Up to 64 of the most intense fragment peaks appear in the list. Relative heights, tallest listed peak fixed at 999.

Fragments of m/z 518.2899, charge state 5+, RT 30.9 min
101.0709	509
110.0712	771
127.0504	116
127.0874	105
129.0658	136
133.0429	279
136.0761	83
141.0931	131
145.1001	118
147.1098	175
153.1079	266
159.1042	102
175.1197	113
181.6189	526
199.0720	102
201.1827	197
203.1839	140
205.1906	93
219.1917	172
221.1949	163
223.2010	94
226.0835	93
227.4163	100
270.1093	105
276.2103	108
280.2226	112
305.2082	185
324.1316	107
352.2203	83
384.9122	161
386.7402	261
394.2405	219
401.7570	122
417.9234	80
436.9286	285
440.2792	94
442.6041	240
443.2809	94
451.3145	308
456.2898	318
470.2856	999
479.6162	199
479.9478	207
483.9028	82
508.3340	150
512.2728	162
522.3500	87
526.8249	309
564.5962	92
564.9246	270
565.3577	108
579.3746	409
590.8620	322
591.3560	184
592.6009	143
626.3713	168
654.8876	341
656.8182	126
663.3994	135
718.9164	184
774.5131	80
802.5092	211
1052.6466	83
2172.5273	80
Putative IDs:
1. (+304.21)-REIVHIQAGQC(+57.02)GNQIGAK(+304.21), uncertain
2. (+304.21)-REIVHLQAGQC(+57.02)GNQIGAK(+304.21), uncertain
I/L variants: identical fragment masses.
Ion assignments for the first candidate: 101.0709 = Q immonium | 110.0712 = H immonium | 129.0658 = AG internal | 133.0429 = C(cam) immonium | 352.2203 = b3(2+) | 394.2405 = b7(3+) | 401.7570 = b4(2+) | 417.9234 = b8(3+) | 436.9286 = b9(3+) | 451.3145 = y1 | 470.2856 = b5(2+) | 479.6162 = b10(3+) | 479.9478 = b10(3+) iso1 | 522.3500 = y2 | 526.8249 = b6(2+) | 579.3746 = y3 | 590.8620 = b7(2+) | 626.3713 = b8(2+) | 654.8876 = b9(2+) | 718.9164 = b10(2+) | 774.5131 = a4 | 802.5092 = b4 | 1052.6466 = b6

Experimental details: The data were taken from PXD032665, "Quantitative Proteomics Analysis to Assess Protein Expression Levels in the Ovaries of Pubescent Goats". The sample under study is from Capra hircus. Sample details: strain: Anhui white goat; material: ovary; itraq mix: prepubertal and pubertal ovaries. The enzyme used for digestion was trypsin. Instrument | Q Exactive HF.